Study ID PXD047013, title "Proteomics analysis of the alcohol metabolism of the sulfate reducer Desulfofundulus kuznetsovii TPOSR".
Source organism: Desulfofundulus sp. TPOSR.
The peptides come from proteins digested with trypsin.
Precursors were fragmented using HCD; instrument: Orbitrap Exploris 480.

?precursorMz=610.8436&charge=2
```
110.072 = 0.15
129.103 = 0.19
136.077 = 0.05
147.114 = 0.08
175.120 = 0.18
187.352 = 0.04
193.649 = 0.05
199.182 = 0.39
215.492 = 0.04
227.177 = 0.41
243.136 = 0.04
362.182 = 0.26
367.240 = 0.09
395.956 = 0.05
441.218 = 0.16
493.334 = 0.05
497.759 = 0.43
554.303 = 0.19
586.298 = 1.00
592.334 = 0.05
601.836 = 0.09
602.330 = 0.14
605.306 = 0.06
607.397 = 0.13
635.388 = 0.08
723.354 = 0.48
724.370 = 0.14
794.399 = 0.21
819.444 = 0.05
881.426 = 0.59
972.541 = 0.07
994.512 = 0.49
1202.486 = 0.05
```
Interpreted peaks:
  175.120 y1
  586.298 y5
  723.354 y6
  362.182 y6²⁺
  794.399 y7
  881.426 y8
  441.218 y8²⁺
  994.512 y9
  497.759 y9²⁺
  554.303 y10²⁺
  227.177 b2
  635.388 b6
  199.182 a2
  607.397 a6
  601.836 p-H2O²⁺
  602.330 p-NH3²⁺
  110.072 H immonium
Rank 1: LLLSAHPENAR
Match confidence: almost certain, 99%
Lower-ranked matches: none
Mods: none
Calculated mass: 1219.6673 Da
Precursor mass error: +4.4 ppm
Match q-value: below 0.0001